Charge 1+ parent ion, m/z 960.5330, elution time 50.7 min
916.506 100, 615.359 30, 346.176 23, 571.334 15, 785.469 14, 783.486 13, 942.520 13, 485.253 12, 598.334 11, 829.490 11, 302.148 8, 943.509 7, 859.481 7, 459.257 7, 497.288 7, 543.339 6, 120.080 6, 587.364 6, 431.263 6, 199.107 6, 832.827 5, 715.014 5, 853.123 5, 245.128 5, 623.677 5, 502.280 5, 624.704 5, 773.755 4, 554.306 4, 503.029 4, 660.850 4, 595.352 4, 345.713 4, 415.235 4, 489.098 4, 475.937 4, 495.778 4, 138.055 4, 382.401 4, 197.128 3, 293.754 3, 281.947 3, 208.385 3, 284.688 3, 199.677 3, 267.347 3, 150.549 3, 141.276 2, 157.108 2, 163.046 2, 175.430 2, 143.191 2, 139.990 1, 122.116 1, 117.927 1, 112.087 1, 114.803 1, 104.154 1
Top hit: TPFIRPVM
Estimated confidence: 98%
Chemical formula: C45H73N11O10S; Theoretical neutral mass: 959.5263 Da; Precursor error: -0.6 ppm; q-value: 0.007; Organism: Homo sapiens; Neutral mass: 959.526 Da; Residues the ladder does not order: P6-M8
Identified fragments: 615.359 -> b5 | 346.176 -> b3 | 942.520 -> parent-H2O | 485.253 -> y4-NH3 | 598.334 -> b5-NH3 | 943.509 -> parent-NH3 | 859.481 -> y7 | 459.257 -> b4 | 120.080 -> Imm-F | 587.364 -> a5 | 431.263 -> a4 | 199.107 -> b2 | 502.280 -> y4 | 112.087 -> Imm-R-NH3

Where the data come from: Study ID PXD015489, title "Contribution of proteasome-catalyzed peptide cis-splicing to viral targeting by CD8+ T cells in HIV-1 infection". Sample source (organism): Homo sapiens. The sample: strain: C8166; material: T cell line cells; treatment: HIV-1 IIIB infection; extract: HLA class I-bound peptides (W6/32 immunoprecipitation). The peptides were analyzed without enzymatic digestion. Acquisition instrument: Orbitrap Fusion Lumos.